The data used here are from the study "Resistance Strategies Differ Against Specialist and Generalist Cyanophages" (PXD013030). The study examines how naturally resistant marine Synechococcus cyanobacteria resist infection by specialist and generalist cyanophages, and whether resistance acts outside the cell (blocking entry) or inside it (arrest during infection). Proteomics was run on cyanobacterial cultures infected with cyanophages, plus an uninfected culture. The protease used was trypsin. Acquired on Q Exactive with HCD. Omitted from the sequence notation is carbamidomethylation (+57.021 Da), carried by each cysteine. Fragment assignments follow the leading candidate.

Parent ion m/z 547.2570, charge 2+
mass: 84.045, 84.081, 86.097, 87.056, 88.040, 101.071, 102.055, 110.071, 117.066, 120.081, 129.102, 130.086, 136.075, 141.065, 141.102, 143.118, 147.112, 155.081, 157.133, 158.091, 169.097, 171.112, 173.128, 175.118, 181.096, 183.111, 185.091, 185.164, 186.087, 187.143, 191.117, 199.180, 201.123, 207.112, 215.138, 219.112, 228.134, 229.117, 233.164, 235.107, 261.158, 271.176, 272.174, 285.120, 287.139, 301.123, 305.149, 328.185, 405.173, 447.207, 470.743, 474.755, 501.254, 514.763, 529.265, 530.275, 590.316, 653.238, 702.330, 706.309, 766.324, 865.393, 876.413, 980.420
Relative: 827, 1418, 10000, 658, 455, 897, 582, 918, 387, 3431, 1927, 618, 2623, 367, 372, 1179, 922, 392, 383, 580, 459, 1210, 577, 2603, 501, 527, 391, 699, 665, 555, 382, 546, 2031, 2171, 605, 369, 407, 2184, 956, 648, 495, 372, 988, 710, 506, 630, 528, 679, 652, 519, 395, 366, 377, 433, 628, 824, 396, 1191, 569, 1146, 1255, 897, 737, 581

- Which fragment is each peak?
  84.045 = Imm-E-H2O | 84.081 = Imm-K-NH3 | 86.097 = Imm-L/I | 88.040 = Imm-D | 102.055 = Imm-E | 129.102 = y1-H2O | 130.086 = y1-NH3 | 147.112 = y1 | 201.123 = a2 | 229.117 = b2 | 328.185 = b3 | 653.238 = y5 | 702.330 = y6-CH4SO | 766.324 = y6 | 865.393 = y7 | 980.420 = y8

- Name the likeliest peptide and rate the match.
  LDVLDEM(ox)DK
Posterior probability: 99%

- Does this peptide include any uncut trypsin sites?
  Missed sites: 0.

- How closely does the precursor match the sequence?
  The calculated m/z is 547.2577, so the error is -1.3 ppm.

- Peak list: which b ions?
  b2 and b3.